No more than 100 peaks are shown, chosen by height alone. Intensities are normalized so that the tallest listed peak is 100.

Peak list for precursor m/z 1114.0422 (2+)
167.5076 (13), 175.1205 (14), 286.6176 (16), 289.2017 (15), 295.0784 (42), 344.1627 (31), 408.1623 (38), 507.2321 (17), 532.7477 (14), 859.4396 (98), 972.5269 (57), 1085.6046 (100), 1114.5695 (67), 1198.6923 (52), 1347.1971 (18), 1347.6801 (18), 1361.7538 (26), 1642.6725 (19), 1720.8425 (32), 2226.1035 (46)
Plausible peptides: {"M[+15.9949]M[+15.9949]IVDDEYIIIGSANINQR": 0.99}
Elemental formula: C94H155N25O33S2
Calculated monoisotopic mass: 2226.0661 Da
Error: +1.7 ppm
Backbone bonds with an ion: 9 of 18
Order not fixed by the main ion series: D5-E7, G12-Q18
Fragment matches:
175.1205,y1
295.0784,b2
344.1627,b3-CH4SO
408.1623,b3
507.2321,b4
859.4396,y8
972.5269,y9
1085.6046,y10
1198.6923,y11
1361.7538,y12
1720.8425,y15

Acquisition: The sample was taken from Arabidopsis thaliana. Experimental condition: material: seedlings; time: 14 days; extract: anti-GFP co-immunoprecipitate. The digestion used trypsin. Acquisition instrument: Q Exactive. These are deconvoluted peaks, so an ion of higher charge, the precursor included, can appear at its 1+ m/z.